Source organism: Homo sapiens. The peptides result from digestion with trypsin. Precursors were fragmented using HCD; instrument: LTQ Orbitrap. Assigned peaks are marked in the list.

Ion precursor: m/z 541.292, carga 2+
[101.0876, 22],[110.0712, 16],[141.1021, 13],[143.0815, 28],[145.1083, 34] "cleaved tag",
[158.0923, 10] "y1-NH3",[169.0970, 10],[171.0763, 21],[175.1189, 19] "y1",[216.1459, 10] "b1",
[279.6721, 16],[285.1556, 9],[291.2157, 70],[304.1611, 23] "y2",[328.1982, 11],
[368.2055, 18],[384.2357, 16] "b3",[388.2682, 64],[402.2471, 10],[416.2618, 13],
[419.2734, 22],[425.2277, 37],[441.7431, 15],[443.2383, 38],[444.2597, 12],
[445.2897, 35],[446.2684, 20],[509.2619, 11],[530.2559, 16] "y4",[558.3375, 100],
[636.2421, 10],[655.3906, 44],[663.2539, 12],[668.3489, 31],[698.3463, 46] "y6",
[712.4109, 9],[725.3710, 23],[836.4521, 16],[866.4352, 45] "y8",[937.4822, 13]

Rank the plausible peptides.
1. [+144.1021]-APAPAPEER (very high, 99%)

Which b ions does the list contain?
b1 and b3.